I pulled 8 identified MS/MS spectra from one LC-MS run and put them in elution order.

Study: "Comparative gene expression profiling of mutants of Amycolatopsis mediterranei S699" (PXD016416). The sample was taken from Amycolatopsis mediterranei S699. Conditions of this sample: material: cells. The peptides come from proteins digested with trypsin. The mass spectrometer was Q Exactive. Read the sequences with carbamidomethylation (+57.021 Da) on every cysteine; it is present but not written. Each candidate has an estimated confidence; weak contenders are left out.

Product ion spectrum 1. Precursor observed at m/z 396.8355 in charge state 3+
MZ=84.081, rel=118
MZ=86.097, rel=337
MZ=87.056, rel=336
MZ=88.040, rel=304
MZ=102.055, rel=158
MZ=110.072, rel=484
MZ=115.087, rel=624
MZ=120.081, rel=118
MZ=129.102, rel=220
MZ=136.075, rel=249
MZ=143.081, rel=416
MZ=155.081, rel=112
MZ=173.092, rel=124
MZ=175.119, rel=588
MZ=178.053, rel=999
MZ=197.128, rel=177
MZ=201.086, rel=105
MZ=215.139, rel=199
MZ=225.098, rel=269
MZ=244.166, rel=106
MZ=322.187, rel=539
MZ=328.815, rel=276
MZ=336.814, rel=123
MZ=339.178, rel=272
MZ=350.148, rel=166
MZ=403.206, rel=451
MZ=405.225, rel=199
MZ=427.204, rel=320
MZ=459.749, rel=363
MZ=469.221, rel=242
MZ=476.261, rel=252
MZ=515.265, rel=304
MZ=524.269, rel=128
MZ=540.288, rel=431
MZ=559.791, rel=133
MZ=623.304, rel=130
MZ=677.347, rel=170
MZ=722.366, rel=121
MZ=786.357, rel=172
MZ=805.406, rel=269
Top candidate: NSHYM(+15.99)AM(+15.99)FR, 0.90
Monoisotopic mass: 1187.4852 Da
Matched intensity: 29%
Bonds covered: 3 of 8
Assigned peaks: 175.119 is y1, 322.187 is y2, 110.072 is imm(H), 87.056 is a1, 476.261 is y4-CH4SO, 136.075 is imm(Y), 469.221 is y3, 405.225 is y3-CH4SO, 786.357 is y6-CH4SO, 120.081 is imm(F)
Further peaks fit a co-eluting peptide: AAELGAHLHDR, 3+, precursor 397.21. Ions: 143.081 is b2, 427.204 is y3, 540.288 is y4, 677.347 is y5, 805.406 is y7

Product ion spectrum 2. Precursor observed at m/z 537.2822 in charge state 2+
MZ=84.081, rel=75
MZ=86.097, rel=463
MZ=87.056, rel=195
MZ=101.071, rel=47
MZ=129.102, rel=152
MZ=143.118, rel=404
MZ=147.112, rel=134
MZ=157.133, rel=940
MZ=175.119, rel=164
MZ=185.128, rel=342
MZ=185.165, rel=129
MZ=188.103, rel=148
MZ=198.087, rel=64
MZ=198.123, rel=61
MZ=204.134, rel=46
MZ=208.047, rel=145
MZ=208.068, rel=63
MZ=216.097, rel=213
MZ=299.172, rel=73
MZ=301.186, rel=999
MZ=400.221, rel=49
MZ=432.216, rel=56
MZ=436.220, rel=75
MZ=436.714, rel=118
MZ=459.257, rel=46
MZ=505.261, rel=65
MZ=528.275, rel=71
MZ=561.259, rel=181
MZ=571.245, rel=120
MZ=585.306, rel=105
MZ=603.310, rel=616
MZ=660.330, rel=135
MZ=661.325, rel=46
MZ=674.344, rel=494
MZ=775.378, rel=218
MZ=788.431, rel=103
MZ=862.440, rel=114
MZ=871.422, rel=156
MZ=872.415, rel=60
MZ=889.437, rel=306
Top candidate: ALNTAGSGTPGK, 0.99
Monoisotopic mass: 1072.5513 Da
Matched intensity: 74%
Bonds covered: 9 of 11
Assigned peaks: 301.186 is y3, 157.133 is a2, 603.310 is y7, 674.344 is y8, 86.097 is imm(L/I), 185.128 is b2, 889.437 is y10, 216.097 is NT internal, 87.056 is imm(N), 871.422 is y10-H2O, 129.102 is y1-H2O, 188.103 is NT-CO internal, 147.112 is y1, 436.714 is y10-NH3++, 585.306 is y7-H2O, 84.081 is imm(K-NH3), 436.220 is y10-H2O++, 299.172 is b3, 528.275 is b6, 198.087 is NT-H2O internal, 872.415 is y10-NH3, 400.221 is b4, 204.134 is y2, 459.257 is y5

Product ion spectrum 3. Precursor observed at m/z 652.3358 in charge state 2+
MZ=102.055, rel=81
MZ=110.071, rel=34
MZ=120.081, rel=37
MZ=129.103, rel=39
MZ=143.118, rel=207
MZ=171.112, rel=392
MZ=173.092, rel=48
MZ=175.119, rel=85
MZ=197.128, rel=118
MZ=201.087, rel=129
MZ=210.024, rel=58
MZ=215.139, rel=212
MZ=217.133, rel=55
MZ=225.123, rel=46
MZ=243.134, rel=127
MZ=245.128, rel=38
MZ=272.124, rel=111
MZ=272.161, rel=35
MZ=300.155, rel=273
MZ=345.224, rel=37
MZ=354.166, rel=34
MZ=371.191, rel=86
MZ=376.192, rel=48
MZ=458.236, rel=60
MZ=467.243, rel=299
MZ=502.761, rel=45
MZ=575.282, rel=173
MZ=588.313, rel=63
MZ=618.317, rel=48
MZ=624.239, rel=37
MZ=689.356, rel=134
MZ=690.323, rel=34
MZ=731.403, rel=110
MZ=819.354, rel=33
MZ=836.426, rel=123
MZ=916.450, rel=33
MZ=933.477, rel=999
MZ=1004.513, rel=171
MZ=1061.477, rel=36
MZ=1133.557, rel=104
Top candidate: VAEAPFTNEAVR, 0.99
Monoisotopic mass: 1302.6568 Da
Matched intensity: 75%
Bonds covered: 8 of 11
Assigned peaks: 933.477 is y8, 171.112 is b2, 467.243 is y8++, 300.155 is b3, 143.118 is a2, 1004.513 is y9, 689.356 is y6, 201.087 is AE internal, 836.426 is y7, 272.124 is AEA internal, 1133.557 is y10, 371.191 is b4, 175.119 is y1, 102.055 is imm(E), 588.313 is y5, 458.236 is y8-H2O++, 217.133 is PF-CO internal, 173.092 is AE-CO internal, 502.761 is y9++, 245.128 is PF internal, 345.224 is y3, 120.081 is imm(F), 272.161 is a3, 916.450 is y8-NH3

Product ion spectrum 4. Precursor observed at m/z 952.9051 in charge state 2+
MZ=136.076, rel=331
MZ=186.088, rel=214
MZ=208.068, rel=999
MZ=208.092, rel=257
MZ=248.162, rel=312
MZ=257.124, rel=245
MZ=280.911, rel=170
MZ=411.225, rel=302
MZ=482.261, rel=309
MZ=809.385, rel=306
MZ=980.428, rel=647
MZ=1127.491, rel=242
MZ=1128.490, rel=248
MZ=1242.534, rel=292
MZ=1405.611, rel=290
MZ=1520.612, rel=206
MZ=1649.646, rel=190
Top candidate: AGQEDYNFGDYYAYTK, 0.90
Monoisotopic mass: 1903.7901 Da
Matched intensity: 51%
Bonds covered: 6 of 15
Assigned peaks: 980.428 is y8, 136.076 is imm(Y), 248.162 is y2, 482.261 is y4, 411.225 is y3, 1128.490 is y9 13C, 257.124 is b3, 1127.491 is y9, 186.088 is GQ internal

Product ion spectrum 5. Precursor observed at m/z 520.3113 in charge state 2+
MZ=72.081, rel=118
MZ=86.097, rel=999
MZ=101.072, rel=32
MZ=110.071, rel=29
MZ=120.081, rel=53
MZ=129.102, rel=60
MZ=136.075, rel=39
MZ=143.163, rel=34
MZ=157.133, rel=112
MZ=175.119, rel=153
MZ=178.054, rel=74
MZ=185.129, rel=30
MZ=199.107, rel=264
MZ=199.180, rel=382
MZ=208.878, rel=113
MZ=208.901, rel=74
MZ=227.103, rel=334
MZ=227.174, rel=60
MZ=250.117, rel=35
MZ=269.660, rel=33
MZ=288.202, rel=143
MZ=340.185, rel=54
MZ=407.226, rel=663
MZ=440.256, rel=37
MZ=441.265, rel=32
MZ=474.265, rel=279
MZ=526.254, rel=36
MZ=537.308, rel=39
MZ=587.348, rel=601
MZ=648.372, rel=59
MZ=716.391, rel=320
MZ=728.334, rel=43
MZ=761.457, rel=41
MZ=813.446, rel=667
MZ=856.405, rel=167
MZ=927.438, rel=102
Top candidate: LLPELGEIR, 0.99
Monoisotopic mass: 1038.6073 Da
Matched intensity: 78%
Bonds covered: 6 of 8
Assigned peaks: 86.097 is imm(L/I), 813.446 is y7, 407.226 is y7++, 587.348 is y5, 199.180 is a2, 227.103 is PE internal, 716.391 is y6, 474.265 is y4, 199.107 is PE-CO internal, 175.119 is y1, 288.202 is y2, 227.174 is b2, 340.185 is LPE internal

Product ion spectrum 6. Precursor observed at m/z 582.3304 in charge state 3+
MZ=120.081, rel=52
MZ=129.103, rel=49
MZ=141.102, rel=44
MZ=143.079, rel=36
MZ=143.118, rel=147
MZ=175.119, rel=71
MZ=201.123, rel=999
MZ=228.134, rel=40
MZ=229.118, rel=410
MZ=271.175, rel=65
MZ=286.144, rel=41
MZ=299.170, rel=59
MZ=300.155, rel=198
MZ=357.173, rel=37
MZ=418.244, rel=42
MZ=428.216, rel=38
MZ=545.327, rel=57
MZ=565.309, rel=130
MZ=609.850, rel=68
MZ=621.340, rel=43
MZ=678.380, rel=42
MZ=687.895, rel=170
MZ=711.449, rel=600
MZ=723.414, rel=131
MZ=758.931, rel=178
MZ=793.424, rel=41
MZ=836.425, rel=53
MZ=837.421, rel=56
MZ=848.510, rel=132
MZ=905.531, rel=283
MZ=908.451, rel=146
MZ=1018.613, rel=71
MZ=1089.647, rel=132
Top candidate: DIAAGVEALGHPLVAGVR, 0.99
Monoisotopic mass: 1743.9632 Da
Matched intensity: 79%
Bonds covered: 11 of 17
Assigned peaks: 201.123 is a2, 711.449 is y7, 229.118 is b2, 905.531 is y9, 300.155 is b3, 758.931 is y16++, 687.895 is y14++, 848.510 is y8, 1089.647 is y11, 723.414 is y15++, 175.119 is y1, 1018.613 is y10, 609.850 is y12++, 299.170 is AAGV internal, 545.327 is y11++, 228.134 is AGV internal, 428.216 is b5, 357.173 is AGVE internal

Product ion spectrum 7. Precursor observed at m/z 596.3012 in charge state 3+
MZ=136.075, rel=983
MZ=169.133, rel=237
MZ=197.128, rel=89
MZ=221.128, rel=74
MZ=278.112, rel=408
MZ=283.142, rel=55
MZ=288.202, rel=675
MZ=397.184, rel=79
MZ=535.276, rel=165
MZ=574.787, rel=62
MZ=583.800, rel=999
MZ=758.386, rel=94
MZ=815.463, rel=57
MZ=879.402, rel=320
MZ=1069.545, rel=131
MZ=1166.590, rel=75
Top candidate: GGYFPVPPVDHFADLR, 0.90
Monoisotopic mass: 1785.8839 Da
Matched intensity: 86%
Bonds covered: 5 of 15
Assigned peaks: 583.800 is y10++, 136.075 is imm(Y), 288.202 is y2, 278.112 is b3, 169.133 is PV-CO internal, 535.276 is y9++, 1069.545 is y9, 758.386 is y6, 197.128 is PV internal, 1166.590 is y10

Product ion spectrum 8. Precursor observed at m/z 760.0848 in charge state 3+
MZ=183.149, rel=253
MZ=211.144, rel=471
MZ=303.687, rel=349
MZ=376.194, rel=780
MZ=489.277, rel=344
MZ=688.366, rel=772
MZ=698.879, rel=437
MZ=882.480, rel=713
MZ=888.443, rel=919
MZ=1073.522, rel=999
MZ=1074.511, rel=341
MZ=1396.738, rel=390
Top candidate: QGQLGIWVPLLGQEAAQIGSGR, 0.90
Monoisotopic mass: 2277.2230 Da
Matched intensity: 90%
Bonds covered: 6 of 21
Assigned peaks: 1073.522 is y11, 888.443 is y9, 376.194 is y4, 688.366 is y7, 882.480 is b8, 211.144 is PL internal, 698.879 is y14++, 1396.738 is y14, 489.277 is y5, 183.149 is PL-CO internal